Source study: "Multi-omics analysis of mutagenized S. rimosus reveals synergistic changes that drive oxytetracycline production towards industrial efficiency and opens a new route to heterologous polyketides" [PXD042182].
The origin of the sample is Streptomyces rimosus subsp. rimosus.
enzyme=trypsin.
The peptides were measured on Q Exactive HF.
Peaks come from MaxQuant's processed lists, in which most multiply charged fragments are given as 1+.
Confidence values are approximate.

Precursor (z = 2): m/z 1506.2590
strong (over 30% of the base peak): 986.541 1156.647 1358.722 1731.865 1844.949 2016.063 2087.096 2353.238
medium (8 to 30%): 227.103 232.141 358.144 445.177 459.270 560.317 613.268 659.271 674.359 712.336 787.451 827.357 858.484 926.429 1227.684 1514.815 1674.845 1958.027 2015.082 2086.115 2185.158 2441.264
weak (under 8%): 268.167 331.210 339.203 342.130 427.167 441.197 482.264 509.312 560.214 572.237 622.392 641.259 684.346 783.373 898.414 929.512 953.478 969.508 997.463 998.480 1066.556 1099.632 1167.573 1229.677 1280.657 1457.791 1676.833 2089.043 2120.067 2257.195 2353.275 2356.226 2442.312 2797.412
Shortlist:
1) VDPEMSPAVAGLLGC(cam)GVMAGIGAAINTGAVGR, firm, 99%
Modified residues: carbamidomethylation on C15; Molecular formula: C127H215N37O41S3; Matched intensity: 80%; Backbone bonds with an ion: 26 of 31; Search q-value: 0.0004; Source protein: S-(Hydroxymethyl)mycothiol dehydrogenase (SRIMR7_27450, A0ABY3Z6Y7); Location: 148-179; Precursor neutral mass: 3010.503 Da; Order not shown by the fragments: V1-D2, P3-E4, P7-A8, G28-A29, G31-R32
Fragment assignments: {"232.141": "y2", "331.210": "y3", "459.270": "y5", "560.317": "y6", "674.359": "y7", "787.451": "y8", "858.484": "y9", "929.512": "y10", "986.541": "y11", "1099.632": "y12", "1156.647": "y13", "1227.684": "y14", "1358.722": "y15", "1457.791": "y16", "1514.815": "y17", "1674.845": "y18", "1731.865": "y19", "1844.949": "y20", "1958.027": "y21", "2015.082": "y22", "2086.115": "y23", "2185.158": "y24", "2353.238": "y26", "2797.412": "y30", "441.197": "b4", "572.237": "b5", "659.271": "b6", "827.357": "b8", "926.429": "b9", "997.463": "b10", "1167.573": "b12", "1280.657": "b13", "969.508": "y11-NH3", "641.259": "b6-H2O", "227.103": "int. PE", "268.167": "int. PAV", "339.203": "int. PAVA", "342.130": "int. DPE", "358.144": "int. PEM", "445.177": "int. PEMS", "509.312": "int. PAVAGL", "613.268": "int. PEMSPA"}